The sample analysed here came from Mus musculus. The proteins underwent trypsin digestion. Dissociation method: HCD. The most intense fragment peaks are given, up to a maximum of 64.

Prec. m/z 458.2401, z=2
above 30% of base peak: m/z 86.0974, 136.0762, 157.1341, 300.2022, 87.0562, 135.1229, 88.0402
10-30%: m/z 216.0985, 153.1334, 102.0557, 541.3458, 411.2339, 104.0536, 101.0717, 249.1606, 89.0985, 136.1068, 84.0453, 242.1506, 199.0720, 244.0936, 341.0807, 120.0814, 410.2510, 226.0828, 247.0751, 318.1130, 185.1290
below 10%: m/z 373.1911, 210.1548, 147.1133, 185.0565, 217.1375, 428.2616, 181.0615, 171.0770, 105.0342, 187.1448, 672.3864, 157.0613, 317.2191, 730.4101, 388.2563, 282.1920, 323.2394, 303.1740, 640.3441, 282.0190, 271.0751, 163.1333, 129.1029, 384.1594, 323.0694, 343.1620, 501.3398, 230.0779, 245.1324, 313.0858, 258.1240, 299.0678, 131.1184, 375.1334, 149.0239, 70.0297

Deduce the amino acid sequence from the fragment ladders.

Precursor neutral mass is 914.466 Da (m/z 458.2401, charge state 2+).

y series read C-terminus first; origin at water plus a proton (19.018):
y1 153.1334: +134.1156 = K(+6.02)
y2 300.2022: +147.0688 = F
y3 428.2616: +128.0594 = Q
y4 541.3458: +113.0842 = L/I
y5 672.3864: +131.0406 = M
Remaining mass between the last y ion and MH+: 243.09 = maybe D + Q, or E + N, or G + W; order not shown

b series from the N-terminal end, starting value H+ (1.007):
b2 244.0936: +243.0863 = maybe D + Q, or E + N, or G + W; order not shown
b3 375.1334: +131.0398 = M

These steps get as far as [gap 243.0863]MLQFK(+6.02), leaving the gaps open. Leu and Ile weigh the same, so both are written L.

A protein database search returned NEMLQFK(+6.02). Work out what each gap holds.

- NE: calculated 243.086, observed 243.0863
Whole peptide: calculated 914.463 Da, measured 914.466.

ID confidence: 99%
Annotation: L/I immonium at 86.0974; y2 at 300.2022; a1 at 87.0562; y1-H2O at 135.1229; a2 at 216.0985; y1 at 153.1334; E immonium at 102.0557; y4 at 541.3458; y3-NH3 at 411.2339; M immonium at 104.0536; Q immonium at 101.0717; y1-NH3 at 136.1068; E-H2O immonium at 84.0453; int. LQ at 242.1506; b2 at 244.0936; F immonium at 120.0814; y3-H2O at 410.2510; b2-H2O at 226.0828; int. MLQ at 373.1911; int. ML-CO at 217.1375; y3 at 428.2616; y5 at 672.3864; y2-H2O at 282.1920; int. ML at 245.1324; b3 at 375.1334